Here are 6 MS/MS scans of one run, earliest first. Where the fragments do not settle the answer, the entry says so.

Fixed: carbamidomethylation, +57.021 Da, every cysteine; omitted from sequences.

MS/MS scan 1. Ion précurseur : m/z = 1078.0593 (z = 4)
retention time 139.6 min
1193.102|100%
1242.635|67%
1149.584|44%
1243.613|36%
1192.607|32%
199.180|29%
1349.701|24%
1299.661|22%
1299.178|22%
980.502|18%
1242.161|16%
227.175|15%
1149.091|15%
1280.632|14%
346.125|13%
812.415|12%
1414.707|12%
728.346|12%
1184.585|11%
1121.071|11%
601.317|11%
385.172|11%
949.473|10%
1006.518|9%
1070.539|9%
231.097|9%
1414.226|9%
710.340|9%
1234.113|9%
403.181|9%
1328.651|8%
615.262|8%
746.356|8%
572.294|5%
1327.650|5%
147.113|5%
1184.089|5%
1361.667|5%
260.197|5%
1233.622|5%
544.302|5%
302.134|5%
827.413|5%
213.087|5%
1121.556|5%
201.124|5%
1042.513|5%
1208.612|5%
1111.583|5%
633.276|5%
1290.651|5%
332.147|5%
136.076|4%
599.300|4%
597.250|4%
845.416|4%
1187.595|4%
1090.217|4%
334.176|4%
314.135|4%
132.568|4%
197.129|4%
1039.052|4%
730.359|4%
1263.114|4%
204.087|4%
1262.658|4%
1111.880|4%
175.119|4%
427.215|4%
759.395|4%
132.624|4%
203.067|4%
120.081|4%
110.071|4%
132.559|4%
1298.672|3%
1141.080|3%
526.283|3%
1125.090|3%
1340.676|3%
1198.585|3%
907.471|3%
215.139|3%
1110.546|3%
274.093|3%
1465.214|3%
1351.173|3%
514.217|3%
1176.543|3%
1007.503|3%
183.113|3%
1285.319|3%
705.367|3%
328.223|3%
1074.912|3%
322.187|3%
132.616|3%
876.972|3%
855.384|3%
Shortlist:
* LLTEDIYQPRAPSAEVEM[+15.9949]TAYVILAHVTAQPAPNPEDLK at M+2 (0.75)
* LLTEDIYQPRAPSAEVEMTAYVILAH[+15.9949]VTAQPAPNPEDLK at M+2 (0.05)
The site of the modification is ambiguous.
Marked peaks, assuming the first: {"y1": 147.113, "y2": 260.197, "y5": 601.317, "y7": 812.415, "y9": 980.502, "y12": 1280.632, "y23++": 1262.658, "b2": 227.175, "b3": 328.223, "b5": 572.294, "a2": 199.180, "imm. H": 110.071, "imm. Y": 136.076}

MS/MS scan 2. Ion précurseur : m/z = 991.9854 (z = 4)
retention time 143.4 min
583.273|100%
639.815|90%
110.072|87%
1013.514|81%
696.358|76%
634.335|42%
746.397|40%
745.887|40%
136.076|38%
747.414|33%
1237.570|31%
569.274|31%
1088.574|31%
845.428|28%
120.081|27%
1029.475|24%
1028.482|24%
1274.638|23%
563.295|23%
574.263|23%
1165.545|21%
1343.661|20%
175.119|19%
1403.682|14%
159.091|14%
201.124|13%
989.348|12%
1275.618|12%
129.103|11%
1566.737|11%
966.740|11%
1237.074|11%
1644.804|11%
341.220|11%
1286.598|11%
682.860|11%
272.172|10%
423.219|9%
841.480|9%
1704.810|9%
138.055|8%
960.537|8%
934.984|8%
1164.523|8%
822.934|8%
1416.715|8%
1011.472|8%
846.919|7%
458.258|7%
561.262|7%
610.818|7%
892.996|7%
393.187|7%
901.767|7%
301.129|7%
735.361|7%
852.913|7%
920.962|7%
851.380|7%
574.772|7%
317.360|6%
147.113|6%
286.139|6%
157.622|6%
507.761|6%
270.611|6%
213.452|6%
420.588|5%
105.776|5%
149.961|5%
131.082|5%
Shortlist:
* DIGWRPDSTHLLVFSTESAFHYEADGANVLAGIMSR at M+2 (0.90)
Marked peaks: {"y1": 175.119, "y3": 393.187, "y5": 563.295, "y6": 634.335, "y7": 747.414, "y9": 960.537, "y11": 1088.574, "y13": 1274.638, "y14": 1403.682, "y15": 1566.737, "y23++": 1237.074, "y24++": 1286.598, "b3": 286.139, "b9": 1028.482, "b10": 1165.545, "b10++": 583.273, "b11++": 639.815, "b12++": 696.358, "b13++": 745.887, "b9-NH3": 1011.472, "b10-H2O++": 574.263, "a2": 201.124, "internal HY": 301.129, "internal VLAG": 341.220, "imm. H": 110.072, "imm. F": 120.081, "imm. Y": 136.076, "imm. W": 159.091, "y23++ iso1": 1237.570}

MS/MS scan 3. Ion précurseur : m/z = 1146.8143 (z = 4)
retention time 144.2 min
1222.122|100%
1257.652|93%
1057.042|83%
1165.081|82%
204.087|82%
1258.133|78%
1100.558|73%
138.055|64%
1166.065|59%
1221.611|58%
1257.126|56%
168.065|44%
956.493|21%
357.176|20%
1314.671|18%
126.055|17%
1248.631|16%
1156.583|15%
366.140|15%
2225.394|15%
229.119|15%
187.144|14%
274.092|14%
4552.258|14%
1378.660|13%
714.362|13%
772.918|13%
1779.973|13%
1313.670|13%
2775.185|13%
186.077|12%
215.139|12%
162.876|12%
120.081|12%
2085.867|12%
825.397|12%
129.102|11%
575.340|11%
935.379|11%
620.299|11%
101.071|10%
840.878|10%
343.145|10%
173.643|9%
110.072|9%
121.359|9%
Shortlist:
* TLQELEELQN[+0.9840]DSEAIDQLALESPEVQDLQLEREMALATNR at M+1 (0.45)
* TLQELEELQNDSEAIDQLALESPEVQDLQLEREMALATNR at M+2 (0.25)
* TLQELEELQ[+0.9840]NDSEAIDQLALESPEVQDLQLEREMALATNR at M+1 (0.10)
* TLQELEELQNDSEAIDQ[+0.9840]LALESPEVQDLQLEREMALATNR at M+1 (0.10)
Either deamidation, or the instrument picked a heavier isotope.
Marked peaks, assuming the first: {"y13++": 772.918, "y18++": 1057.042, "y19++": 1100.558, "y20++": 1165.081, "y21++": 1221.611, "y22++": 1257.126, "y23++": 1313.670, "b2": 215.139, "b6": 714.362, "b8": 956.493, "y20-NH3++": 1156.583, "y22-NH3++": 1248.631, "b7-H2O": 825.397, "a2": 187.144, "internal LQN[+0.9840]": 357.176, "imm. Q": 101.071, "y21++ iso1": 1222.122}

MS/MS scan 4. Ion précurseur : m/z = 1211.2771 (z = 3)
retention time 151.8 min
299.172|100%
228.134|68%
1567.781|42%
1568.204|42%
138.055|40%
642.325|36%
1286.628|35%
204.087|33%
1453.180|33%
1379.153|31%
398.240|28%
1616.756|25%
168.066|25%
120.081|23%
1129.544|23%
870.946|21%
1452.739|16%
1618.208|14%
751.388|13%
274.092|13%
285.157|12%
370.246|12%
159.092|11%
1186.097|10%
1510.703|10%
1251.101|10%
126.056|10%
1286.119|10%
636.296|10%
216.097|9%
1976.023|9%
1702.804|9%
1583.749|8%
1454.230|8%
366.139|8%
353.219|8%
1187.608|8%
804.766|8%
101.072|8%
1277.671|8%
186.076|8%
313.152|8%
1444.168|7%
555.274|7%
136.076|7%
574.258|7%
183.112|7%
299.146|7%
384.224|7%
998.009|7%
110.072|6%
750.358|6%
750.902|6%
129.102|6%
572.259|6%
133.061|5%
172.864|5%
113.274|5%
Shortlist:
* LNAVVNDFWAEISESVDKIEVLYEDEGFRSR at M+2 (0.90)
Marked peaks: {"y6": 751.388, "y10++": 636.296, "y12++": 750.358, "y14++": 870.946, "y19++": 1129.544, "y20++": 1186.097, "y22++": 1286.119, "y23++": 1379.153, "y27++": 1616.756, "b2": 228.134, "b3": 299.172, "b4": 398.240, "y24-NH3++": 1444.168, "a4": 370.246, "internal NAV": 285.157, "internal NAVV": 384.224, "imm. F": 120.081, "imm. Y": 136.076, "imm. W": 159.092, "y22++ iso1": 1286.628}

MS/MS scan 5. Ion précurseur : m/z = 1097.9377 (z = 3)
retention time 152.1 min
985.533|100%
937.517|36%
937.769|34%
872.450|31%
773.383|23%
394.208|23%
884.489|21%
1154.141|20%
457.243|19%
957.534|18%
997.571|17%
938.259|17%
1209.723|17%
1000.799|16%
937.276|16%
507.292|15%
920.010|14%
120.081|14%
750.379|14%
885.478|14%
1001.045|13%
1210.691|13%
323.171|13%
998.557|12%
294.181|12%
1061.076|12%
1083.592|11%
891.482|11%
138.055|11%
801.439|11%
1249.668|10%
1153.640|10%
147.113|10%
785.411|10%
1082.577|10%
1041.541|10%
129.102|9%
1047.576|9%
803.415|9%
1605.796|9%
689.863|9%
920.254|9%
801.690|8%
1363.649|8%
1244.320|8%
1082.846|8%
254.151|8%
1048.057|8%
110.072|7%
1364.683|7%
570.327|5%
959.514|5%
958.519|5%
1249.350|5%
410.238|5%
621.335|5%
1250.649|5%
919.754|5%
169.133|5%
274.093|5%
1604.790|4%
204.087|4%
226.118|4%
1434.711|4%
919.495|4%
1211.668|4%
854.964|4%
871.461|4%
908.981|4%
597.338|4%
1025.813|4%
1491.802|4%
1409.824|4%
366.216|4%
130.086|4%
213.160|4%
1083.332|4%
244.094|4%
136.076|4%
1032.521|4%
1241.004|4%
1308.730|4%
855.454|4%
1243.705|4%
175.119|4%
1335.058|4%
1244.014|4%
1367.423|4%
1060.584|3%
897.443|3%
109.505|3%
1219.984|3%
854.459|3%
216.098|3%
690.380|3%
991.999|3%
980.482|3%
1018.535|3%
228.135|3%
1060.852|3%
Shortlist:
* TEGRITDVIPPQAINEFTVLVLVNTIYFK at M+1 (0.95)
Marked peaks: {"y1": 147.113, "y2": 294.181, "y3": 457.243, "y4": 570.327, "y6": 785.411, "y7": 884.489, "y8": 997.571, "y10": 1209.723, "y12": 1409.824, "y20++": 1153.640, "b7": 773.383, "b8": 872.450, "b9": 985.533, "b10": 1082.577, "b13++": 689.863, "b14": 1491.802, "b18++": 991.999, "b19++": 1041.541, "y1-H2O": 129.102, "y1-NH3": 130.086, "y15-H2O++": 891.482, "y18-H2O++": 1047.576, "y18-NH3++": 1048.057, "y23-NH3++": 1308.730, "b19-H2O++": 1032.521, "a9": 957.534, "internal PPQ": 323.171, "internal PPQA": 394.208, "internal PQAI": 410.238, "internal PPQAI": 507.292, "internal PPQAIN": 621.335, "imm. F": 120.081, "imm. Y": 136.076, "y20++ iso1": 1154.141}

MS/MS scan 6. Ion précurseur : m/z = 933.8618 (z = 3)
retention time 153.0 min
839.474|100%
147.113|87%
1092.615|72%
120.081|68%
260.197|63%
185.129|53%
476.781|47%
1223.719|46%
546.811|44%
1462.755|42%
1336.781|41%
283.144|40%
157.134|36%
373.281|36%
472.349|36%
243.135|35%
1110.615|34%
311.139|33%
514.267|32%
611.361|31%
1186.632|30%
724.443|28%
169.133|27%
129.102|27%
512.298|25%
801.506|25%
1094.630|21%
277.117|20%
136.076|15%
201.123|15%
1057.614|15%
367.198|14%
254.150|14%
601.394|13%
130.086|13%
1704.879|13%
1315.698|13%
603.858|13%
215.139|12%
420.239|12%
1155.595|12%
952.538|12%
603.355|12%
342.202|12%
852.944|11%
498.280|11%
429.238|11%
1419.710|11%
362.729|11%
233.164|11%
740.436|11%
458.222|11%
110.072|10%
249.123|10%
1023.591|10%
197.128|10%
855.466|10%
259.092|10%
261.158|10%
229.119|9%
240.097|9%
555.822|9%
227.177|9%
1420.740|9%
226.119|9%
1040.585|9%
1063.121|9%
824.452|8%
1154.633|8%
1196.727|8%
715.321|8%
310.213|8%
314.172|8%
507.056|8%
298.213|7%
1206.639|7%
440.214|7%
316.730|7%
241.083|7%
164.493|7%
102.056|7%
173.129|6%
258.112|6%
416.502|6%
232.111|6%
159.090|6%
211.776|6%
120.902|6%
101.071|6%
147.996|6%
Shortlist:
* RNQVLLDLASLIFEEQQSLEVILK at M+1 (0.99)
Marked peaks: {"y1": 147.113, "y2": 260.197, "y3": 373.281, "y4": 472.349, "y5": 601.394, "y7": 801.506, "y9": 1057.614, "y11": 1315.698, "y12": 1462.755, "y19++": 1094.630, "b4": 498.280, "b5": 611.361, "b6": 724.443, "b6++": 362.729, "b7": 839.474, "b7++": 420.239, "b8++": 476.781, "b9": 1023.591, "b9++": 512.298, "b10": 1110.615, "b10++": 555.822, "b11": 1223.719, "b12": 1336.781, "y1-H2O": 129.102, "y1-NH3": 130.086, "y9-NH3": 1040.585, "b10-H2O": 1092.615, "b10-H2O++": 546.811, "b11-H2O++": 603.355, "b20-NH3++": 1155.595, "internal LA-CO": 157.134, "internal SL-CO": 173.129, "internal LA": 185.129, "internal SL": 201.123, "internal LE-CO": 215.139, "internal LL": 227.177, "internal LD": 229.119, "internal IF-CO": 233.164, "internal EE-H2O": 241.083, "internal LE": 243.135, "internal FE-CO": 249.123, "internal EE": 259.092, "internal IF": 261.158, "internal FE": 277.117, "internal LLD": 342.202, "internal QSLE": 458.222, "imm. Q": 101.071, "imm. E": 102.056, "imm. F": 120.081, "b11-H2O++ iso1": 603.858}

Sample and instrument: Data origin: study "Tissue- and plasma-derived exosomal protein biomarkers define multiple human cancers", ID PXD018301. The study covers Homo sapiens and Mus musculus. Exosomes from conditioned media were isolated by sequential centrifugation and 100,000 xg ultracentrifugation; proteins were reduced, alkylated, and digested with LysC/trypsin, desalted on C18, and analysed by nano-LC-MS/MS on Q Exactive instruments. Digested with trypsin. Dissociation method: HCD.